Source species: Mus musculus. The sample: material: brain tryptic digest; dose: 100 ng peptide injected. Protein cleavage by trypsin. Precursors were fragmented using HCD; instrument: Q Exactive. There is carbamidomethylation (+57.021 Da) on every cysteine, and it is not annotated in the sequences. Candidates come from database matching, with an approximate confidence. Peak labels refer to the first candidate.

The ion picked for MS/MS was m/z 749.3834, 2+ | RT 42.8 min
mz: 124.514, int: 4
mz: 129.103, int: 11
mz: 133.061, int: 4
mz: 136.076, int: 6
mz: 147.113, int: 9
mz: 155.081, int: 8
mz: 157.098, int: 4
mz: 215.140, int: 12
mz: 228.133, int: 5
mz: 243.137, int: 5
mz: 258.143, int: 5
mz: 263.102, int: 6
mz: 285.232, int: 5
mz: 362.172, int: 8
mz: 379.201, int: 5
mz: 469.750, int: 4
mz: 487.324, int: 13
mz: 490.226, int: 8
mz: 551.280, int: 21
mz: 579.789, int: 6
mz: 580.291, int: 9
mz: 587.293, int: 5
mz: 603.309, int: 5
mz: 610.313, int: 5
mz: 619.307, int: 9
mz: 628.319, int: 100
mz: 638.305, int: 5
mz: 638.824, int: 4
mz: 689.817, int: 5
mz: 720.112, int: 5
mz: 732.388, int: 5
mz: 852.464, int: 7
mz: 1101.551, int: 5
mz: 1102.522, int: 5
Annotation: y1 at 147.113, y7 at 619.307, y8 at 732.388, y12 at 1101.551, y13(2+) at 579.789, y14(2+) at 628.319, b2 at 243.137, b6 at 551.280, b7 at 638.305, y1-H2O at 129.103, y2-H2O at 258.143, b4-H2O at 379.201, a2 at 215.140, internal PG at 155.081, internal LGG at 228.133
Call: ELPGPGSQLGGTAGEK
Probability: 99%
Alternative assignments: none in contention
PTMs: none
Mass error: +3.4 ppm
Cleavages seen: 8 of 15
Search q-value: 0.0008
Source protein: Translation initiation factor eIF2B subunit delta (Eif2b4, Q61749)
Species: Mus musculus
Precursor neutral mass: 1496.752 Da